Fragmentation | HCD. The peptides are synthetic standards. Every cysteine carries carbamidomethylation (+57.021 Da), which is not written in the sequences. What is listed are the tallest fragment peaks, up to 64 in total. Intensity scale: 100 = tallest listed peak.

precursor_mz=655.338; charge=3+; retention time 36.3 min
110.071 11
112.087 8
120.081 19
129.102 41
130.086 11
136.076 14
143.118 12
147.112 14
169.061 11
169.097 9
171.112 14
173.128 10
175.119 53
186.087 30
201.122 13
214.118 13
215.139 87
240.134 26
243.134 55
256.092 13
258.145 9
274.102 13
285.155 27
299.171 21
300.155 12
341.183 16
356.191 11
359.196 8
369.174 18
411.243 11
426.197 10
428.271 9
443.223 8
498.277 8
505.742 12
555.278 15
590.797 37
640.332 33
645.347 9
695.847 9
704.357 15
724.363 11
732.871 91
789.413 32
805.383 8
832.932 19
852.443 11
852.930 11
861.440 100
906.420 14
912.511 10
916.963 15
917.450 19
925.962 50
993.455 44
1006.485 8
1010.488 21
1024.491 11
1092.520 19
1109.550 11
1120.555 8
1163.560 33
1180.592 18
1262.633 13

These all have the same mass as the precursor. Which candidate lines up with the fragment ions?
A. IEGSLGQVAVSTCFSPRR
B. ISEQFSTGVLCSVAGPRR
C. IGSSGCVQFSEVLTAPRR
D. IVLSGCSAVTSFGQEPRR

Chosen: A (IEGSLGQVAVSTCFSPRR).

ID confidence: high, 99%
Ions assigned: y(16) 2+ = 861.440, y(13) 2+ = 732.871, a(2) = 215.139, b(2) = 243.134, y(1) = 175.119, y(17) 2+ = 925.962, y(8)-NH3 = 993.455, y(10) 2+ = 590.797, y(10)-NH3 = 1163.560, y(11) 2+ = 640.332, y(14) 2+ = 789.413, internal GQ = 186.087, internal GQV = 285.155, internal GSL-H2O = 240.134, internal LGQ = 299.171, y(8) = 1010.488, imm(F) = 120.081, y(15) 2+ = 832.932, y(17)-NH3 2+ = 917.450, y(9)-NH3 = 1092.520, y(10) = 1180.592, b(4)-H2O = 369.174, y(9) 2+ = 555.278, y(17)-H2O 2+ = 916.963, y(12) 2+ = 704.357, internal LG = 171.112, y(7)-NH3 = 906.420, internal EGS-H2O = 256.092, y(11)-NH3 = 1262.633, internal EGS = 274.102, internal SL = 201.122, y(8) 2+ = 505.742, internal LG-CO = 143.118, b(3) = 300.155, internal GQVA = 356.191, y(16)-NH3 2+ = 852.930, y(13)-NH3 2+ = 724.363, y(3)-NH3 = 411.243, y(9) = 1109.550, internal SL-CO = 173.128, y(12)-NH3 2+ = 695.847, y(3) = 428.271, y(5)-NH3 = 645.347, internal GSL = 258.145, imm(R-NH3) = 112.087, y(6)-NH3 = 805.383, y(4)-NH3 = 498.277